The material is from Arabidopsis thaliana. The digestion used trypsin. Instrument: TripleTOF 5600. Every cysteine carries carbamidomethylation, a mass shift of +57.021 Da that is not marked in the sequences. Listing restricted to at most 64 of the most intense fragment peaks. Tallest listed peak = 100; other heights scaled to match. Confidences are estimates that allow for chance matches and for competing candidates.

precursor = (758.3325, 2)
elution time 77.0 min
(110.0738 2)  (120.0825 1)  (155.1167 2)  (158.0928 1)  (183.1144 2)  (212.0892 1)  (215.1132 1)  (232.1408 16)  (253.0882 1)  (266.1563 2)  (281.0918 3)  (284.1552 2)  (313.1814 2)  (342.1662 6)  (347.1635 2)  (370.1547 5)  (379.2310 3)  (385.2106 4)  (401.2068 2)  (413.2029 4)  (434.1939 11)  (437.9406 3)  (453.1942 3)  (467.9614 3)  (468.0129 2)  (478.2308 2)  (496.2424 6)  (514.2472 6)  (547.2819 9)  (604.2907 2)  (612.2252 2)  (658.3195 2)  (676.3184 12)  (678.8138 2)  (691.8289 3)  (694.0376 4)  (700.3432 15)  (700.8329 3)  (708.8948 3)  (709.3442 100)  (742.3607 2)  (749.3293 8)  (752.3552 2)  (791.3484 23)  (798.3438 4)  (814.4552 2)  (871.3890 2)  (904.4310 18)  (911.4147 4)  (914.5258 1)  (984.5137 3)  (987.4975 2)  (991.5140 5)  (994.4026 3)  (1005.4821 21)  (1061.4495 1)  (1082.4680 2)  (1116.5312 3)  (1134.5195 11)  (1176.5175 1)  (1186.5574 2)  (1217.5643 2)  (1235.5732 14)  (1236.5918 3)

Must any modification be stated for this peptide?
Yes, this peptide carries phosphorylation on T1.

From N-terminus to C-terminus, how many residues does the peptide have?
Its length is 13 residues.

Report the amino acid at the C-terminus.
R, arginine.

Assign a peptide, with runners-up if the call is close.
T[+79.9663]VTETIDEISDGR, very strong

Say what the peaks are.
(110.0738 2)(?)  (120.0825 1)(?)  (155.1167 2)(?)  (158.0928 1)(y1-NH3)  (183.1144 2)(b2-H3PO4)  (212.0892 1)(?)  (215.1132 1)(y2-NH3)  (232.1408 16)(y2)  (253.0882 1)(?)  (266.1563 2)(?)  (281.0918 3)(b2)  (284.1552 2)(b3-H3PO4)  (313.1814 2)(?)  (342.1662 6)(?)  (347.1635 2)(y3)  (370.1547 5)(?)  (379.2310 3)(?)  (385.2106 4)(?)  (401.2068 2)(?)  (413.2029 4)(b4-H3PO4)  (434.1939 11)(y4)  (437.9406 3)(?)  (453.1942 3)(?)  (467.9614 3)(?)  (468.0129 2)(?)  (478.2308 2)(?)  (496.2424 6)(?)  (514.2472 6)(b5-H3PO4)  (547.2819 9)(y5)  (604.2907 2)(?)  (612.2252 2)(b5)  (658.3195 2)(y6-H2O)  (676.3184 12)(y6)  (678.8138 2)(?)  (691.8289 3)(?)  (694.0376 4)(?)  (700.3432 15)(?)  (700.8329 3)(?)  (708.8948 3)(?)  (709.3442 100)(prec-H3PO4++)  (742.3607 2)(b7-H3PO4)  (749.3293 8)(prec-H2O++)  (752.3552 2)(?)  (791.3484 23)(y7)  (798.3438 4)(?)  (814.4552 2)(?)  (871.3890 2)(b8-H3PO4)  (904.4310 18)(y8)  (911.4147 4)(?)  (914.5258 1)(?)  (984.5137 3)(?)  (987.4975 2)(?)  (991.5140 5)(?)  (994.4026 3)(?)  (1005.4821 21)(y9)  (1061.4495 1)(?)  (1082.4680 2)(b9)  (1116.5312 3)(y10-H2O)  (1134.5195 11)(y10)  (1176.5175 1)(?)  (1186.5574 2)(b11-H3PO4)  (1217.5643 2)(y11-H2O)  (1235.5732 14)(y11)  (1236.5918 3)(?)

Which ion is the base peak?
The ion prec-H3PO4++ accounts for m/z 709.3442: the whole peptide after loss of phosphoric acid.

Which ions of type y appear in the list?
y2, y3, y4, y5, y6, y7, y8, y9, y10 and y11.